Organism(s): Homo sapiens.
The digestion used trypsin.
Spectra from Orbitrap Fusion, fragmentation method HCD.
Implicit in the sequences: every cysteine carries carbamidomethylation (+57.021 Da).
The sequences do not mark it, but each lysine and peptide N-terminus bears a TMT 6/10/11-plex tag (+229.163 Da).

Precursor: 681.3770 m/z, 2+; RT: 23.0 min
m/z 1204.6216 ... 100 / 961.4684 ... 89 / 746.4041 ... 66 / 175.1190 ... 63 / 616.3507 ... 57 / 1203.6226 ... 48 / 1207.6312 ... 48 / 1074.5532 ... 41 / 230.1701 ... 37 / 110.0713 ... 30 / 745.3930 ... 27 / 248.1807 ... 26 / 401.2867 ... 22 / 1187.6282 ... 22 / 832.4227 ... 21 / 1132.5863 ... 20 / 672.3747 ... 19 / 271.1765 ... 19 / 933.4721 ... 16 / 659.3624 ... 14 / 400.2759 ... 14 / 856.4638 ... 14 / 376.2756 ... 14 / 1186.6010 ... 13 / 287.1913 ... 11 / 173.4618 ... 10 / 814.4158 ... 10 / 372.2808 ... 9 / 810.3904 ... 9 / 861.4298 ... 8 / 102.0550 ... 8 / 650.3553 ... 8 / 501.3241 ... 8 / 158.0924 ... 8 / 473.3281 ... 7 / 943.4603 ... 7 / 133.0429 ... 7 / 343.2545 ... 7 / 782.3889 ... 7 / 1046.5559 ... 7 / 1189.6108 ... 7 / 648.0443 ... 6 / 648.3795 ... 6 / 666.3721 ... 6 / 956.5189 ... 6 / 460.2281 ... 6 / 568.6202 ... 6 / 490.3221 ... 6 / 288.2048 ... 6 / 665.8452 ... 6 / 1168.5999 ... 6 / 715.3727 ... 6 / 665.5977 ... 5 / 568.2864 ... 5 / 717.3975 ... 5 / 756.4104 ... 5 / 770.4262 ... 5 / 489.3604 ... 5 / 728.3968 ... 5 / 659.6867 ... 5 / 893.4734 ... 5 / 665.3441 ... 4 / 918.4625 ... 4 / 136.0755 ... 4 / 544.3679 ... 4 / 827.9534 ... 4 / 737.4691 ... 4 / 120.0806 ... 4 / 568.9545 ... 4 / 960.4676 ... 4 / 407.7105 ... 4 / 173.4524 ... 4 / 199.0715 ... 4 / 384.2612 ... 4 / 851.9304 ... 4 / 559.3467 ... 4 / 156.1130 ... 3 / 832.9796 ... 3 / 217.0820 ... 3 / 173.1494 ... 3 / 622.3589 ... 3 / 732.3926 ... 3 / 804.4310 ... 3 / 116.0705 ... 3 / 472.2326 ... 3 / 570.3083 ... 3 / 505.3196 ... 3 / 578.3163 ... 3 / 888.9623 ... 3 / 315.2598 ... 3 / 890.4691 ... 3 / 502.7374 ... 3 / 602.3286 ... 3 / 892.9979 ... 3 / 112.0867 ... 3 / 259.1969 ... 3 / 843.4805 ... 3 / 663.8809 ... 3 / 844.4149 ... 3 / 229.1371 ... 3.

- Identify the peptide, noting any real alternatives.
  GLTDESEILR
Chance of being right: 0.99

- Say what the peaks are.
  imm. E = 102.0550 | imm. R-NH3 = 112.0867 | y1-NH3 = 158.0924 | y1 = 175.1190 | int. TD-H2O = 199.0715 | int. TD = 217.0820 | intact tag = 230.1701 | a1 = 259.1969 | y2-NH3 = 271.1765 | b1 = 287.1913 | y2 = 288.2048 | a2 = 372.2808 | y3-NH3 = 384.2612 | b2 = 400.2759 | y3 = 401.2867 | a3 = 473.3281 | b3 = 501.3241 | b4 = 616.3507 | precursor-H2O++ = 672.3747 | a5 = 717.3975 | y6-H2O = 728.3968 | b5 = 745.3930 | y6 = 746.4041 | a6 = 804.4310 | b6-H2O = 814.4158 | b6 = 832.4227 | y7 = 861.4298 | a7 = 933.4721 | b7-H2O = 943.4603 | b7 = 961.4684 | a8 = 1046.5559 | b8 = 1074.5532 | b9 = 1187.6282